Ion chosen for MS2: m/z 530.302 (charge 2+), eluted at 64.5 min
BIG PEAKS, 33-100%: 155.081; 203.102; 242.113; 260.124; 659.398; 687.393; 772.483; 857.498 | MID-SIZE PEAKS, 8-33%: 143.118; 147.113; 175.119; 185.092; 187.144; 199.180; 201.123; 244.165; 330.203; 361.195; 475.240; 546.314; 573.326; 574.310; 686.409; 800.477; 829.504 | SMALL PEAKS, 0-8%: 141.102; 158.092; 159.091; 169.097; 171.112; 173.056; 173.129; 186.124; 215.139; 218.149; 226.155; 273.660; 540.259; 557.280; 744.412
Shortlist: {"GFRNVIIGPS": "99%"}
Modified residues: none
Elemental formula: C48H78N14O13
Share of listed intensity explained: 77%
Cleavages seen: 6 of 9
Protein match: Protein-glutamine gamma-glutamyltransferase 2 (TGM2, A0A9L0SHK9)
Residues: 618-627
Stretches of unproven order: G1-R3, P9-S10
Fragment annotation: [(143.118, "int. IG-CO"), (155.081, "int. GP"), (171.112, "int. IG"), (185.092, "y2-H2O"), (203.102, "y2"), (242.113, "y3-H2O"), (260.124, "y3"), (361.195, "b3"), (475.240, "b4"), (546.314, "a5"), (557.280, "b5-NH3"), (574.310, "b5"), (659.398, "a6"), (687.393, "b6"), (772.483, "a7"), (800.477, "b7"), (829.504, "a8"), (857.498, "b8")]

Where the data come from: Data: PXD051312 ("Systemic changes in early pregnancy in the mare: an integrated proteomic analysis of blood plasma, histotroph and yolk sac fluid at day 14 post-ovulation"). Organism: Equus caballus. Proteolysis: trypsin. The fragmentation method was HCD.